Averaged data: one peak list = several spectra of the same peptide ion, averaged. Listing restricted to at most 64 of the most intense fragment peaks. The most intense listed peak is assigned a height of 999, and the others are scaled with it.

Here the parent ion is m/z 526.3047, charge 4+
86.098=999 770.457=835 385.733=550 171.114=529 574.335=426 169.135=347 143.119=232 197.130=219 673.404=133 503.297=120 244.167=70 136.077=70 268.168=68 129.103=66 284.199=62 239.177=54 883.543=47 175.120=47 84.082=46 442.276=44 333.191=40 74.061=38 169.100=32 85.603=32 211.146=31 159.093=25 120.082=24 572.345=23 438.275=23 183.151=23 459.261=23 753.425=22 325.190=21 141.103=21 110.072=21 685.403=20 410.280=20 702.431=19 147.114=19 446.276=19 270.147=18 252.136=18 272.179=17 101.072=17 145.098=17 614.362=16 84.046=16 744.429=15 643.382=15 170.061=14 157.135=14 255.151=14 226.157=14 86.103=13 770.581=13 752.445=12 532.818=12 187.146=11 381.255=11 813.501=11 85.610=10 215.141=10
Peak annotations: 86.10 -> imm L/I, 244.17 -> y2, 136.08 -> imm Y, 129.10 -> y1-H2O, 84.08 -> imm K-NH3, 74.06 -> y1 2+, 572.35 -> y5, 459.26 -> y4, 685.40 -> b7, 410.28 -> int(LAKP), 147.11 -> y1, 270.15 -> int(PAT), 252.14 -> int(PAT-H2O), 101.07 -> imm Q, 614.36 -> b6, 84.05 -> imm Q-NH3, 744.43 -> y7, 643.38 -> y6, 226.16 -> y2-H2O, 532.82 -> b11-H2O 2+, 813.50 -> b8
What it could be:
1. RSIGSLAKPATYLTALSQPK [highly likely]
Elemental formula: C94H160N26O28
Theoretical neutral mass: 2101.1895 Da
Bonds covered: 9 of 19
Taxon: Escherichia coli

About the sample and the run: Derived from Escherichia coli. Fragmentation used: HCD.